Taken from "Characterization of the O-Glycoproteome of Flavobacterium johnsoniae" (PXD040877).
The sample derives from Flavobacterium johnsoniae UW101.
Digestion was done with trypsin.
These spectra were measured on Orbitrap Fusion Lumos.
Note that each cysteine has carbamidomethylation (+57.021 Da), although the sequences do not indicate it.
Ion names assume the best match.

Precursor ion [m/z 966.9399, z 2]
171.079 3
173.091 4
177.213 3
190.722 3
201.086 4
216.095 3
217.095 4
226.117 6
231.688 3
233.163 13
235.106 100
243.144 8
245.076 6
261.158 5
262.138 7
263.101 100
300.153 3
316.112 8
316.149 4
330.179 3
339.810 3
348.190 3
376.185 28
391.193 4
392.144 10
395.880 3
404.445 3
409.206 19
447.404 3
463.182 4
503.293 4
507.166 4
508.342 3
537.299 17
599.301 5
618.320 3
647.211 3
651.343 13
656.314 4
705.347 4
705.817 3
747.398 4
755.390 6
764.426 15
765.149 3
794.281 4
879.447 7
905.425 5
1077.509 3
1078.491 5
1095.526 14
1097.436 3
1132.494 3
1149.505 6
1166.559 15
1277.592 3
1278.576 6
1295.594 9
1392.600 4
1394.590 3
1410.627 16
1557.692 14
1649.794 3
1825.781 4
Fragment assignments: y2 +DK (262.138); y3 +F (409.206); y4 +K (537.299); y5 +N (651.343); y6 +L (764.426); y7 +D (879.447); y9 +ES (1095.526); y10 +A (1166.559); y11 +E (1295.594); y12 +D (1410.627); y12^2 (705.817); y13 +F (1557.692); b2 +DF (263.101); b3 +I (376.185); y3-H2O (391.193); y6-NH3 (747.398); y9-H2O (1077.509); y9-NH3 (1078.491); y11-H2O (1277.592); y11-NH3 (1278.576); a2 (235.106); a3 (348.190); internal EA-CO (173.091); internal EA (201.086); internal FI-CO (233.163); internal NK (243.144); internal DE (245.076); internal FI (261.158); internal DEA (316.112); internal SDL (316.149); internal FDE (392.144); internal FDEA (463.182); internal LNKF (503.293)
Plausible peptides:
1) DFIFDEAESDLNKFDK, probability 99%
Modified residues: none
Theoretical neutral mass: 1931.8789 Da
Precursor error: -7.1 ppm
Matched intensity: 81%
From protein: Phospholipid/glycerol acyltransferase (Fjoh_0833, A5FLQ1)
Residues: 510-525
Order taken from the database: D1-F2, E8-S9, D15-K16